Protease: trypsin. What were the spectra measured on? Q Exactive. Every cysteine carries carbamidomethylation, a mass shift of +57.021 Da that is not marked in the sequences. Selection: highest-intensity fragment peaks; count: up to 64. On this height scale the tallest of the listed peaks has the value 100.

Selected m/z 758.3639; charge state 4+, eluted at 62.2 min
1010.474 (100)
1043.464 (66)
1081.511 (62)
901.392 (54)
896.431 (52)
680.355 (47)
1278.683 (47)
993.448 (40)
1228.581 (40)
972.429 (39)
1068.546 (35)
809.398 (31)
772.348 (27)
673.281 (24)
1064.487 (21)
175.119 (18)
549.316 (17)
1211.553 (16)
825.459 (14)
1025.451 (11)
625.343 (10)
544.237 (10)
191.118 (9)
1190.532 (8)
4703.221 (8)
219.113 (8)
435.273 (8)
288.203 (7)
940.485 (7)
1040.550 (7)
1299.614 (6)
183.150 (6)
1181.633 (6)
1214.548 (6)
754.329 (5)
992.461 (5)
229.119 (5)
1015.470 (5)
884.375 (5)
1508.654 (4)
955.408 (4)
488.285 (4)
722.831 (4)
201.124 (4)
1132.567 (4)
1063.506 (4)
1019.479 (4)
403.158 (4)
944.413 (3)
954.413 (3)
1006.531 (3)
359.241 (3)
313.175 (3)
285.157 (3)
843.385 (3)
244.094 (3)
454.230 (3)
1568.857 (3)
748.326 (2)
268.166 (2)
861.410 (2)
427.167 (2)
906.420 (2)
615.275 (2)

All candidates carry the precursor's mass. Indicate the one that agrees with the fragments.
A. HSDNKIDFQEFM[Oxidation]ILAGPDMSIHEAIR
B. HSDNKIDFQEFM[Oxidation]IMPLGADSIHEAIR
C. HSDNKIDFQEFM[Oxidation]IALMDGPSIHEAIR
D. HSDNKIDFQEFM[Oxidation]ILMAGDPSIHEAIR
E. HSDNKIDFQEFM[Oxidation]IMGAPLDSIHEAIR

The answer is B. Matching the b and y ions to the spectrum gives 9 for A, 14 for B, 9 for C, 9 for D and 11 for E.

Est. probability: 0.85
Ions assigned:
* 175.119 = y1+
* 244.094 = internal GAD
* 268.166 = internal PLG
* 288.203 = y2+
* 313.175 = y5++
* 359.241 = y3+
* 454.230 = internal PLGAD
* 488.285 = y4+
* 625.343 = y5+
* 825.459 = y7+
* 940.485 = y8+
* 1010.474 = b17++
* 1068.546 = y10+
* 1181.633 = y11+
* 1214.548 = b10+
* 1278.683 = y12+
* 1508.654 = b12+
Apparently also in the isolation window: KNEGDEVEAAFANSEMNFIR (3+, m/z 757.68): y3+ 435.273, b5+ 544.237, y4+ 549.316, b6+ 673.281, y5+ 680.355, b7+ 772.348, y6+ 809.398, y7+ 896.431, b8+ 901.392, b9+ 972.429, b10+ 1043.464, y9+ 1081.511, b11+ 1190.532, y10+ 1228.581, y11+ 1299.614